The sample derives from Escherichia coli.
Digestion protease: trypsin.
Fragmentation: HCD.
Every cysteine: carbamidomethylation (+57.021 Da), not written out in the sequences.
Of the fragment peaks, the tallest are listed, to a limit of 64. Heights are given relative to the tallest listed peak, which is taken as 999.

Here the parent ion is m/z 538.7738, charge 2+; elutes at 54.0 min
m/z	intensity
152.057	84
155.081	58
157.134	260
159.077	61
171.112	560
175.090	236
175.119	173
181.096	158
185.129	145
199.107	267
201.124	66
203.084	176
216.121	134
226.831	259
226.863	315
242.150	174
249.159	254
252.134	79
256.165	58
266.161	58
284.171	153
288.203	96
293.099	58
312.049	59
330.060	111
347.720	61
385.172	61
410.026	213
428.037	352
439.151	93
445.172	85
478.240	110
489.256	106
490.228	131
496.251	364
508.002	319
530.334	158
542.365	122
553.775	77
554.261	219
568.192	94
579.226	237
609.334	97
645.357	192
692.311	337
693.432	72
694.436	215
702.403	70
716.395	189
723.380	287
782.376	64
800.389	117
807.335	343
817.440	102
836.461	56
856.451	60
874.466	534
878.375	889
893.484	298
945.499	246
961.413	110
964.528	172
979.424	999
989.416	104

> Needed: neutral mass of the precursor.
Subtract 1.00728 from the m/z and multiply the result by 2: 1075.533 Da.

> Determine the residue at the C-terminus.
The residue is arginine (R).

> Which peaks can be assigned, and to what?
175.090: a2 | 175.119: y1 | 203.084: b2 | 288.203: y2 | 530.334: y4 | 645.357: y5 | 716.395: y6 | 817.440: y7 | 856.451: y8-H2O | 874.466: y8 | 945.499: y9

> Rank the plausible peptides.
MAGTADIEIR (99%)
Probably co-isolated: IAGINIPDHK (2+), giving 185.129: b2 | 242.150: b3 | 284.171: y2 | 496.251: y4 | 609.334: y5 | 723.380: y6 | 836.461: y7 | 893.484: y8 | 964.528: y9